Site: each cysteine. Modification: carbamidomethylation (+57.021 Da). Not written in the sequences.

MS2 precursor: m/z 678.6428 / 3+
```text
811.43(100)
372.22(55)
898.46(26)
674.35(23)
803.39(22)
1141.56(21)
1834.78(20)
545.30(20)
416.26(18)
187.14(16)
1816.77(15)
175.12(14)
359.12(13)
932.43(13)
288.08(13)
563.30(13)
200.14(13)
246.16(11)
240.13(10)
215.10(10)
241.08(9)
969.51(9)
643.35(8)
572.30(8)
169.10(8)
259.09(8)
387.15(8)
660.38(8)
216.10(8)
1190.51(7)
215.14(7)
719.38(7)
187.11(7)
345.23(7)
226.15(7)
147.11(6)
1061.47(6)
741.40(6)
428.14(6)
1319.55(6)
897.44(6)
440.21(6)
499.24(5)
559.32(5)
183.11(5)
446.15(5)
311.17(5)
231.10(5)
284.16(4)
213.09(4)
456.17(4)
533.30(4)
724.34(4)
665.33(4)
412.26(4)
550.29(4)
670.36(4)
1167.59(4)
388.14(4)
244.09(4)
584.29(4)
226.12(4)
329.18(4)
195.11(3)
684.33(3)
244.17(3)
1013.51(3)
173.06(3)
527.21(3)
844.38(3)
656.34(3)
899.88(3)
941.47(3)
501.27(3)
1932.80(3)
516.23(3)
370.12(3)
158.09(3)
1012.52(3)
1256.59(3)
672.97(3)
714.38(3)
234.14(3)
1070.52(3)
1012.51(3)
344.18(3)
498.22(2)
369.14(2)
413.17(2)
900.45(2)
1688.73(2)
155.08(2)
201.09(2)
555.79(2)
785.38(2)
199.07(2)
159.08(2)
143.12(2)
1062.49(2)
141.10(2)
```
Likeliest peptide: AKQ[Deamidated]EEKEEEEEEEAVAR, probable
PTMs: deamidation on Q3
Formula: C82H132N22O38
Calculated mass: 2032.9073 Da
Cleavages seen: 14 of 16
Protein match: Chromogranin-A (Chga, P26339)
Organism: Mus musculus
Residues whose order the peaks leave open: A1-K2
Annotation:
158.09,y1-NH3
175.12,y1
183.11,b2-NH3
200.14,b2
246.16,y2
311.17,b3-H2O
329.18,b3
345.23,y3
370.12,internal-Q[Deamidated]EE-H2O
388.14,internal-Q[Deamidated]EE
416.26,y4
440.21,b4-H2O
545.30,y5
656.34,y6-H2O
672.97,prec-NH3 3+
674.35,y6
724.34,y12 2+
785.38,y7-H2O
803.39,y7
932.43,y8
1061.47,y9
1190.51,y10
1319.55,y11
1688.73,y14-NH3
1816.77,y15-H2O
1834.78,y15

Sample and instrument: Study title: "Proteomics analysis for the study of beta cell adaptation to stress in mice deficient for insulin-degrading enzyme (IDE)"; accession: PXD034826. This sample is of Mus musculus origin. Recorded for this sample: strain: NOD; material: pancreatic islets. For digestion, trypsin was used. Source instrument: timsTOF. Fragments with a clear isotope pattern were recalculated as singly charged ions.